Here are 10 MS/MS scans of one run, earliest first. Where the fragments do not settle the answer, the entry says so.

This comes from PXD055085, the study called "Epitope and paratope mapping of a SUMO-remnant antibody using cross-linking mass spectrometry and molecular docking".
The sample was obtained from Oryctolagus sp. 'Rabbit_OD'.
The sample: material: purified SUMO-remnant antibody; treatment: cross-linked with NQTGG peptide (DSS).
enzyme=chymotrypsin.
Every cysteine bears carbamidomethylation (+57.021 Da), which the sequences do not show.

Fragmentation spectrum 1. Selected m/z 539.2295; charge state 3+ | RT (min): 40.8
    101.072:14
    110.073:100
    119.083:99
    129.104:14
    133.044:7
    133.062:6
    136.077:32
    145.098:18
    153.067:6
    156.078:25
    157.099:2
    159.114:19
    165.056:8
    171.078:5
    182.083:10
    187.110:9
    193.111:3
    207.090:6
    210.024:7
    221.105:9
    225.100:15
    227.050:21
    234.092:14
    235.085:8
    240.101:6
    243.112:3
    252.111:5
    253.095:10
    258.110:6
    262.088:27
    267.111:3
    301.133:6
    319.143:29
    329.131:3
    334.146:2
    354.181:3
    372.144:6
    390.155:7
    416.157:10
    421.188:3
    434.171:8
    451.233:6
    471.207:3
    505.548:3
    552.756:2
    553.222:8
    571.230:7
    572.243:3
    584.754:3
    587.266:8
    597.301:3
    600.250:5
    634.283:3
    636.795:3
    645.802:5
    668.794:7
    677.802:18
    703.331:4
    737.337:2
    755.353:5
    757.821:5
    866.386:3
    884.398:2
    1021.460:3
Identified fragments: 110.073: immonium H, 133.044: immonium C(cam), 136.077: immonium Y, 182.083: y1+, 234.092: a2+, 262.088: b2+, 301.133: y2-H2O+, 319.143: y2+, 334.146: y5-NH3++, 390.155: internal HN(deam)H, 416.157: y3-H2O+, 434.171: y3+, 451.233: internal HEAL, 471.207: internal SVM(ox)H, 505.548: y12+++, 553.222: y4-H2O+, 571.230: y4+, 584.754: y9++, 634.283: y10++, 645.802: y11-CH4SO++, 668.794: y11-H2O++, 677.802: y11++, 755.353: y6+, 757.821: y12++, 866.386: y7-H2O+, 884.398: y7+, 1021.460: y8+
Interpretation: TCSVM(ox)HEALHN(deam)HY
ID confidence: 0.99
Bond coverage: 11 of 12; Precursor neutral mass: 1614.667 Da

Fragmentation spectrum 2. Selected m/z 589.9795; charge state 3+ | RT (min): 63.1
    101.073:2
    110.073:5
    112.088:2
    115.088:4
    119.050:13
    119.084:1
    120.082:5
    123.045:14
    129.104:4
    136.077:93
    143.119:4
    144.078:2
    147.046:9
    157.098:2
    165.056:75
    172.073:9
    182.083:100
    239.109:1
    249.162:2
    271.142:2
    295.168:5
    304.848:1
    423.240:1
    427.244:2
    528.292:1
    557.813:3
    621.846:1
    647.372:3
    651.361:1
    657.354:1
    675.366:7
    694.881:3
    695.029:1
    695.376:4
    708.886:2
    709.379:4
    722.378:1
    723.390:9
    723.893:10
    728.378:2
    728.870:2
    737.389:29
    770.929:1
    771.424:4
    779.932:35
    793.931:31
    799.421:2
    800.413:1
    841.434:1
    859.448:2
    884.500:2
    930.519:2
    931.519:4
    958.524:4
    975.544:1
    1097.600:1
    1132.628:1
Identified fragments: 101.073: immonium Q, 112.088: immonium R-NH3, 120.082: immonium F, 129.104: internal GV-CO, 136.077: immonium Y, 144.078: a2+, 157.098: internal GV, 172.073: b2+, 182.083: y1+, 271.142: b3+, 295.168: y2+, 427.244: b4+, 528.292: b5+, 557.813: b10++, 621.846: b11++, 647.372: a6+, 657.354: b6-H2O+, 675.366: b6+, 708.886: b13++, 728.378: b14-H2O++, 728.870: b14-NH3++, 737.389: b14++, 793.931: b15++, 841.434: b8-H2O+, 859.448: b8+, 930.519: a9+, 958.524: b9+, 1097.600: b10-NH3+
Interpretation: NGVRTFPSVRQSSGLY
ID confidence: 0.99
Bond coverage: 12 of 15; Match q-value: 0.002; Precursor neutral mass: 1766.917 Da; Termini: one end was not made by the enzyme

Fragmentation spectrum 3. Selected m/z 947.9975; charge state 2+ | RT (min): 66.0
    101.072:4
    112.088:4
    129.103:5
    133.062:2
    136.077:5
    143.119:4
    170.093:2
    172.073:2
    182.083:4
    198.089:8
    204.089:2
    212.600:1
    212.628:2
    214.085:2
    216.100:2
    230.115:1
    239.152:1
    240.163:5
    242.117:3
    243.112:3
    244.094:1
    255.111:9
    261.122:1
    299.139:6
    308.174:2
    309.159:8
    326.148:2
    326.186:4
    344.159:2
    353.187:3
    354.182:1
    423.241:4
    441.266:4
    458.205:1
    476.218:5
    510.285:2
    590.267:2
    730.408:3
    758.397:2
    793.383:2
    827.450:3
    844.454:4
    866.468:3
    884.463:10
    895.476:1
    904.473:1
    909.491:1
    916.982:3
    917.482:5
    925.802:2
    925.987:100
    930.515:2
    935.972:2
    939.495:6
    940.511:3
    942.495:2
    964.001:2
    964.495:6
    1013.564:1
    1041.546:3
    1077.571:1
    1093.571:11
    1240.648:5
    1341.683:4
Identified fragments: 101.072: immonium Q, 112.088: immonium R-NH3, 136.077: immonium Y, 182.083: y1+, 242.117: b2+, 299.139: b3+, 827.450: y15++, 884.463: y16++, 909.491: y8+, 939.495: parent-NH3++, 1093.571: y10+, 1240.648: y11+, 1341.683: y12+
Interpretation: (+26)-TNGVRTFPSVRQSSGLY
ID confidence: 0.90
Bond coverage: 8 of 16; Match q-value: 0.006; Precursor neutral mass: 1893.980 Da

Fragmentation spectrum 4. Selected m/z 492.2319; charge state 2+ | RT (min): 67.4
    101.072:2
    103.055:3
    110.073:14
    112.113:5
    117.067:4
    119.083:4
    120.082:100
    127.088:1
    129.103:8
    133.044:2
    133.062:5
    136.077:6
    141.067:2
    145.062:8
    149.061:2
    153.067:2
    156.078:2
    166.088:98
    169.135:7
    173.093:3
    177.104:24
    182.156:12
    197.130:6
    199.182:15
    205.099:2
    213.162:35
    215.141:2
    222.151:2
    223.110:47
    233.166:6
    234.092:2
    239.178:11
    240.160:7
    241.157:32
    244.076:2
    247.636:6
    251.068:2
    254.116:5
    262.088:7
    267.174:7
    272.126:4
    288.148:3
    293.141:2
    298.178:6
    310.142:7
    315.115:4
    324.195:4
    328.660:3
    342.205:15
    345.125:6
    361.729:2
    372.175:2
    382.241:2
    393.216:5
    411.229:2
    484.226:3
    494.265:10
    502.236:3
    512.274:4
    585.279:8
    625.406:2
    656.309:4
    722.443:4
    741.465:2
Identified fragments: 117.067: internal SG-CO, 120.082: immonium F, 133.044: immonium C(cam), 145.062: internal SG, 166.088: y1+, 173.093: internal TA, 197.130: internal LT-H2O, 205.099: y2-H2O+, 213.162: a2+, 215.141: internal LT, 223.110: y2+, 234.092: internal TC-CO, 241.157: b2+, 244.076: internal TC-H2O, 262.088: internal TC, 310.142: y3+, 324.195: b3-H2O+, 342.205: b3+, 484.226: b4-H2O+, 502.236: b4+, 585.279: b5-H2O+, 656.309: b6-H2O+
Interpretation: (+26)-TLTCTASGF
ID confidence: 0.85
Competing matches: another sequence or form, 0.15
Bond coverage: 6 of 8; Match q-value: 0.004; Precursor neutral mass: 982.449 Da

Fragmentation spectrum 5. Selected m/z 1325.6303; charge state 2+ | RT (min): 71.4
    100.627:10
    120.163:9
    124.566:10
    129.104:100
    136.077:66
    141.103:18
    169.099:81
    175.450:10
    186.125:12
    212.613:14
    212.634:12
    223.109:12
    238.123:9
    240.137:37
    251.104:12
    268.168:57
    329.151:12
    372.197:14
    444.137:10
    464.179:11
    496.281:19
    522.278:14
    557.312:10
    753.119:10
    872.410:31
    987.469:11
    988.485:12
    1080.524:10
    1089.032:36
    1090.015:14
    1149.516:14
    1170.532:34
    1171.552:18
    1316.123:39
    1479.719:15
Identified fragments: 136.077: immonium Y, 240.137: b2-H2O+, 268.168: internal PAV, 329.151: y2+, 372.197: b3+, 496.281: internal PAVLD, 557.312: b5+, 872.410: b8+, 1080.524: b20-NH3++, 1089.032: b20++, 1149.516: b10+, 1170.532: y11+, 1316.123: parent-H2O++, 1479.719: b13+
Interpretation: EKNGKAEDNYKTTPAVLDSDGSYF as its M+1 isotope
ID confidence: 0.90
Bond coverage: 7 of 23; Precursor neutral mass: 2649.246 Da (M+1 peak)

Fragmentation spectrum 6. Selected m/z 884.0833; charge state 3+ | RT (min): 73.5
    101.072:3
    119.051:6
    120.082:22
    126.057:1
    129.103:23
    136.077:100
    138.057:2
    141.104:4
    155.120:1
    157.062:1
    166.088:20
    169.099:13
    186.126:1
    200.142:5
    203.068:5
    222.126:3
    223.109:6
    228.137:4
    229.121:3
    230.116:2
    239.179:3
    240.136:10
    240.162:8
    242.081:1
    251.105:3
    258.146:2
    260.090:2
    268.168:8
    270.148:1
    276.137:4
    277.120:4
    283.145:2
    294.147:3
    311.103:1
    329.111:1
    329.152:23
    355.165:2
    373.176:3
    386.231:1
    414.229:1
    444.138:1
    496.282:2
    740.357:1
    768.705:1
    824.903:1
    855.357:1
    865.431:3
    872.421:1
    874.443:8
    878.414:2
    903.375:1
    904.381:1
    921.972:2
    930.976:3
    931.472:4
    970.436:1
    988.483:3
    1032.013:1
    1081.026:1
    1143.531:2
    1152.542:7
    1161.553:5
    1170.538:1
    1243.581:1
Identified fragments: 120.082: immonium F, 136.077: immonium Y, 141.104: internal PA-CO, 166.088: y1+, 169.099: internal PA, 186.126: internal GK, 200.142: internal KA, 203.068: internal DS, 223.109: internal SY-CO, 229.121: internal LD, 240.136: b2-H2O+, 242.081: internal SDG-H2O, 251.105: internal SY, 258.146: b2+, 260.090: internal SDG, 268.168: internal PAV, 270.148: internal TPA, 329.152: y2+, 355.165: b3-H2O+, 373.176: b3+, 496.282: internal PAVLD, 740.357: b7-H2O+, 824.903: b15++, 865.431: b16-H2O++, 874.443: b16++, 878.414: parent-NH3+++, 903.375: y8+, 904.381: y8+ 13C, 921.972: b17-H2O++, 930.976: b17++, 931.472: b17++ 13C, 970.436: b9-NH3+, 988.483: b18++, 1032.013: b19++, 1081.026: b20-NH3++, 1152.542: y11-H2O+, 1161.553: b22++, 1170.538: y11+
Interpretation: EKN(deam)GKAEDNYKTTPAVLDSDGSYF
ID confidence: 0.80
Competing matches: another sequence or form, 0.20
Precursor neutral mass: 2649.228 Da

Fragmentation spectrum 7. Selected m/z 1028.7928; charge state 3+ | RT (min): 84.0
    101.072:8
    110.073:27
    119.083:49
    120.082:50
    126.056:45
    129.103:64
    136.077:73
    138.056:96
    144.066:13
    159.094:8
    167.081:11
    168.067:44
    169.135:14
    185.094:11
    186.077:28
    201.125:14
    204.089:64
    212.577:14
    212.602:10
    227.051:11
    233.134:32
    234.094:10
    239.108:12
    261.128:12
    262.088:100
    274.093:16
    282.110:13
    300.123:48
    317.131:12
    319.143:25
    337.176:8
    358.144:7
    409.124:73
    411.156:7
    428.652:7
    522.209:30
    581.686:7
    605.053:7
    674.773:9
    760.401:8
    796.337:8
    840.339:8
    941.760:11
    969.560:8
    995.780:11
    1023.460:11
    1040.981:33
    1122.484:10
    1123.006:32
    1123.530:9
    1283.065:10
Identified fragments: 120.082: immonium F, 136.077: immonium Y, 159.094: immonium W, 234.094: a2+, 262.088: b2+, 282.110: internal PSD-H2O, 300.123: internal PSD, 319.143: internal NGF, 409.124: b3+, 411.156: y3+, 522.209: b4+, 840.339: b7+, 1040.981: y18++
Interpretation: TCM(ox)INGFYPSDISVEWEKNGKAEDNY as its M+1 isotope
ID confidence: 0.90
Bond coverage: 6 of 25; Precursor neutral mass: 3083.357 Da (M+1 peak)

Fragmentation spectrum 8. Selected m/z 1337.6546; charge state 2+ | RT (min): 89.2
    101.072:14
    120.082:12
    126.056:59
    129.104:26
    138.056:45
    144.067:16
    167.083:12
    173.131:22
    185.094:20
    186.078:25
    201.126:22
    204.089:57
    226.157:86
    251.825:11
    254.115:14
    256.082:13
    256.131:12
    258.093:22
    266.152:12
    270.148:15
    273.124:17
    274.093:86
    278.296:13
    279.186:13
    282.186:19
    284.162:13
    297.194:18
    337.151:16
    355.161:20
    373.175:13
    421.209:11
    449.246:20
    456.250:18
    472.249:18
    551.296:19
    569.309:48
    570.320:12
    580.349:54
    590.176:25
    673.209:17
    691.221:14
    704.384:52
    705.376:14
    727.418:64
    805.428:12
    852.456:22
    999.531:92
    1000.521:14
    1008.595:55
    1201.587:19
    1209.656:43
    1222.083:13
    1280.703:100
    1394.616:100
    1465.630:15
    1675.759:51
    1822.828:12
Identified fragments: 101.072: immonium Q, 120.082: immonium F, 256.131: internal APS, 266.152: internal PSV-H2O, 273.124: b3+, 284.162: internal PSV, 297.194: internal PKA, 551.296: b6-H2O+, 569.309: b6+, 580.349: internal PKAPSV, 691.221: internal PCCGDT, 704.384: y7+, 805.428: y8+, 852.456: b9+, 999.531: b10+, 1201.587: y23++, 1209.656: b12+, 1280.703: b13+, 1394.616: y13+, 1465.630: y14+, 1675.759: y16+, 1822.828: y17+
Interpretation: SGQPKAPSVFPLAPCCGDTPSSTVTL
ID confidence: 0.90
Bond coverage: 8 of 25; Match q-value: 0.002; Precursor neutral mass: 2673.295 Da; Termini: one end was not made by the enzyme

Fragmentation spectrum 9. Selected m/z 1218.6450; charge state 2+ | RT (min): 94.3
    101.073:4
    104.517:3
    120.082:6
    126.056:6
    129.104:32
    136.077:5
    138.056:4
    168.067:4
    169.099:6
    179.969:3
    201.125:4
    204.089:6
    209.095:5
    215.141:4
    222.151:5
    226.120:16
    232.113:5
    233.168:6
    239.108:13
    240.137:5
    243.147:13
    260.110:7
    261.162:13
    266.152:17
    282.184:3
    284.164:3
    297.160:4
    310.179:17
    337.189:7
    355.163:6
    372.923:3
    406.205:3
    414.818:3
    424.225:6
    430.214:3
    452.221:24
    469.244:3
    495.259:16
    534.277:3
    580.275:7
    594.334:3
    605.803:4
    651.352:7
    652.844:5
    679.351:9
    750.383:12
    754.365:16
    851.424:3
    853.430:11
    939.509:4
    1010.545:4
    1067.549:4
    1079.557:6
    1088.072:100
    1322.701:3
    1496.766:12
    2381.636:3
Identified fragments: 101.073: immonium Q, 120.082: immonium F, 136.077: immonium Y, 169.099: internal PA, 201.125: internal TV, 215.141: internal TI, 232.113: internal VC-CO, 233.168: a2+, 240.137: internal PAA, 243.147: b2-H2O+, 260.110: internal VC, 261.162: b2+, 266.152: internal PPA, 310.179: y2+, 337.189: internal PPAA, 355.163: internal PAAD, 424.225: y3+, 430.214: internal VCVA, 452.221: internal PPAAD, 495.259: y4+, 580.275: internal PPAADQ, 594.334: y5+, 754.365: y6+, 853.430: y7+, 939.509: b9+, 1010.545: b10+, 1067.549: y9+, 1079.557: y21-NH3++, 1088.072: y21++, 1496.766: y14+
Interpretation: IFPPAADQVATGTVTIVCVANKY as its M+1 isotope
ID confidence: 0.90
Bond coverage: 10 of 22; Precursor neutral mass: 2435.275 Da (M+1 peak)

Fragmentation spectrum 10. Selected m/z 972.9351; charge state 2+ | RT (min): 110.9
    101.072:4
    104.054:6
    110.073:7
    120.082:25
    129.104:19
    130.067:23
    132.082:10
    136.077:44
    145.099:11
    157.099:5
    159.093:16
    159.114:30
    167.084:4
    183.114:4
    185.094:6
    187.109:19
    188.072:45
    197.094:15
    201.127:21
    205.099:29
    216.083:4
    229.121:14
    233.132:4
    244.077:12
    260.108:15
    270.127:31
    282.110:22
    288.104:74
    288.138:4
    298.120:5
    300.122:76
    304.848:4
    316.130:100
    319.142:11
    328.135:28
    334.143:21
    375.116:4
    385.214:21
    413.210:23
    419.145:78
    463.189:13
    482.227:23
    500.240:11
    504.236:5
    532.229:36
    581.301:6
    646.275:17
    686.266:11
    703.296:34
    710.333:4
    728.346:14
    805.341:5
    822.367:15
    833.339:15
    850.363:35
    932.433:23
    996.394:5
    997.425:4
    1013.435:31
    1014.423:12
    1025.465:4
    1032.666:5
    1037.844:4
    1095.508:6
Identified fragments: 104.054: immonium M, 120.082: immonium F, 136.077: immonium Y, 157.099: internal PS-CO, 159.093: immonium W, 159.114: internal SV-CO, 167.084: internal PS-H2O, 183.114: internal IS-H2O, 185.094: internal PS, 187.109: internal SV, 201.127: internal IS, 205.099: y1+, 229.121: internal DI, 260.108: a2+, 282.110: internal PSD-H2O, 288.104: b2+, 300.122: internal PSD, 316.130: y2-H2O+, 319.142: internal NGF, 334.143: y2+, 413.210: internal PSDI, 419.145: b3+, 463.189: internal YPSD, 500.240: internal PSDIS, 504.236: a4+, 532.229: b4+, 646.275: b5+, 686.266: b6-NH3+, 703.296: b6+, 822.367: a7+, 833.339: b7-NH3+, 850.363: b7+, 1013.435: b8+, 1095.508: y9+
Interpretation: (+26)-TCMINGFYPSDISVEW
ID confidence: 0.90
Bond coverage: 9 of 15; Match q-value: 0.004; Precursor neutral mass: 1943.856 Da